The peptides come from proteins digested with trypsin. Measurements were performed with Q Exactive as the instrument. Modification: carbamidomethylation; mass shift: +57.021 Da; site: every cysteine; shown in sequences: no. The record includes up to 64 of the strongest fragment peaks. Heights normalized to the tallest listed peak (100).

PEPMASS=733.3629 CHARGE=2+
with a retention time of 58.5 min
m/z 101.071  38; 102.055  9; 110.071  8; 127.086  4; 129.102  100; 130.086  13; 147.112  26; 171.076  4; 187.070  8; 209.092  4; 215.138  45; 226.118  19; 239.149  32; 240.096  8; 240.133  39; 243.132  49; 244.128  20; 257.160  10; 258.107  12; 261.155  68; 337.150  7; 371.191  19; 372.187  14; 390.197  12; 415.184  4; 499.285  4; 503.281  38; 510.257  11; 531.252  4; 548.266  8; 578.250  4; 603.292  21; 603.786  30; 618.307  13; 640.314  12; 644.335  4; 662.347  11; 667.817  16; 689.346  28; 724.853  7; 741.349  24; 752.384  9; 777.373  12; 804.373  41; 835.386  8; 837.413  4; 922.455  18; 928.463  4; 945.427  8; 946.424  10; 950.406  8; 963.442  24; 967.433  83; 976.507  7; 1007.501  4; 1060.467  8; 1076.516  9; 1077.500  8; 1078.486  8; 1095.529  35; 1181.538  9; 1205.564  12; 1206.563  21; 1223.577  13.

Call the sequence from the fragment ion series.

Precursor m/z 733.3629, charge 2+, neutral mass 1464.711 Da.

From the C-terminus, the y series, with water plus one proton (19.018) as its origin:
y1 147.112: +128.094 = K
y2 261.155: +114.043 = N
y3 390.197: +129.042 = E
y4 503.281: +113.084 = L/I
y5 618.307: +115.026 = D
y6 689.346: +71.039 = A
y7 804.373: +115.027 = D
y8 967.433: +163.060 = Y
y9 1095.529: +128.096 = K
y10 1223.577: +128.048 = Q
From: last y ion; to: whole peptide (MH+); difference: 242.14 = a gap that may be E + L/I, or K + N (this step gives no order)

b-ion series, N-terminus onward, starting at 1.007 (a proton):
b2 243.132: +242.125 = a gap that may be E + L/I, or K + N (this step gives no order)
b3 371.191: +128.059 = Q
b4 499.285: +128.094 = K
b5 662.347: +163.062 = Y
b6 777.373: +115.026 = D
b ion 963.442: +186.069 = a gap that may be W, or A + D, or E + G (this step gives no order)
b ion 1076.516: +113.074 = L/I
b ion 1205.564: +129.048 = E
Between the last b ion and the whole peptide (MH+ - H2O): 242.14 = a gap that may be E + L/I, or K + N (this step gives no order)

Reading, N- to C-terminus: (242.125 Da)QKYDADLENK (unresolved stretches are given as masses). L is written for L/I.

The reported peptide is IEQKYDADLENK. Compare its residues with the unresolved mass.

242.125 Da is IE, whose residues add up to 242.127.
Calculated mass 1464.710 Da; observed 1464.711 Da.

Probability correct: 0.99
What each peak is: 129.102 y1-H2O | 967.433 y8 | 261.155 y2 | 243.132 b2 | 215.138 a2 | 804.373 y7 | 503.281 y4 | 101.071 immonium Q | 1095.529 y9 | 603.786 y10-NH3 2+ | 689.346 y6 | 147.112 y1 | 963.442 b8 | 1206.563 y10-NH3 | 603.292 b10 2+ | 244.128 y2-NH3 | 371.191 b3 | 667.817 y11-H2O 2+ | 372.187 y3-H2O | 1223.577 y10 | 618.307 y5 | 130.086 y1-NH3 | 390.197 y3 | 777.373 b6 | 1205.564 b10 | 258.107 int EQ | 662.347 b5 | 257.160 int QK | 946.424 b8-NH3 | 102.055 immonium E | 1076.516 b9 | 548.266 y9 2+ | 1078.486 y9-NH3 | 240.096 int EQ-H2O | 187.070 int DA | 950.406 y8-NH3 | 945.427 b8-H2O | 724.853 precursor-NH3 2+ | 499.285 b4 | 644.335 b5-H2O | 415.184 int DADL